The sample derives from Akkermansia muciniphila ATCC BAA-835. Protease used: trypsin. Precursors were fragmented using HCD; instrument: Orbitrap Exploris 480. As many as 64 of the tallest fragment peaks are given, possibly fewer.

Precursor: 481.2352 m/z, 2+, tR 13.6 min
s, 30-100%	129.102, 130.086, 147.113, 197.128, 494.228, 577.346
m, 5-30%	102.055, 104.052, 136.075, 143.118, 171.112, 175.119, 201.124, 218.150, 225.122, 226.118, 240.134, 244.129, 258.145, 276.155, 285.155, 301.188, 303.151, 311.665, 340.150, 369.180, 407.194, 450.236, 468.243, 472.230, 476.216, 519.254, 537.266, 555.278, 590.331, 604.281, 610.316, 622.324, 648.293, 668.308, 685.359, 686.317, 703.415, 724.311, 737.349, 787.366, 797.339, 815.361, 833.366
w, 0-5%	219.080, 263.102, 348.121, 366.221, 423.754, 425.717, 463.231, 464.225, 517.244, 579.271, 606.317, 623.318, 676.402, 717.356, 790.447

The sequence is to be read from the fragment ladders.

The precursor ion at m/z 481.2352 carries charge 2+, so its neutral mass is 960.456 Da.

y series from the C-terminal end, starting value H2O + H+ (19.018):
y1 147.113: +128.095 = K
y2 276.155: +129.042 = E
y3 407.194: +131.039 = M
y4 494.228: +87.034 = S
y5 622.324: +128.096 = K
y6 737.349: +115.025 = D
Spacing between the final y ion and MH+: 224.11 = a gap, not read here

b ladder, read from the N-terminal end, beginning with a proton (1.007):
b? 225.122: +224.115 = a gap, not read here
b? 340.150: +115.028 = D
b? 468.243: +128.093 = K
b? 555.278: +87.035 = S
b? 686.317: +131.039 = M
b? 815.361: +129.044 = E
Step from the last b ion to MH+ less water: 128.09 = K

Reading, N- to C-terminus: <224.115>DKSMEK (unresolved stretches are given as masses).

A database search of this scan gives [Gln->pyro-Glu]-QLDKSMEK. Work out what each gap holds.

[Gln->pyro-Glu]-QL accounts for the 224.115 gap (calc. 224.116).
Peptide mass: 960.459 Da (calculated).

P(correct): 99%
Peak labels:
129.102 y1-H2O
147.113 y1
494.228 y4
130.086 y1-NH3
197.128 a2
555.278 b5
472.230 precursor-H2O^2+
258.145 y2-H2O
686.317 b6
737.349 y6
276.155 y2
815.361 b7
369.180 y6^2+
244.129 int DK
622.324 y5
311.665 y5^2+
102.055 imm. E
537.266 b5-H2O
668.308 b6-H2O
407.194 y3
225.122 b2
468.243 b4
476.216 y4-H2O
787.366 a7
303.151 y5-NH3^2+
104.052 imm. M
450.236 b4-H2O
340.150 b3
348.121 int SME
219.080 int SM
425.717 y7^2+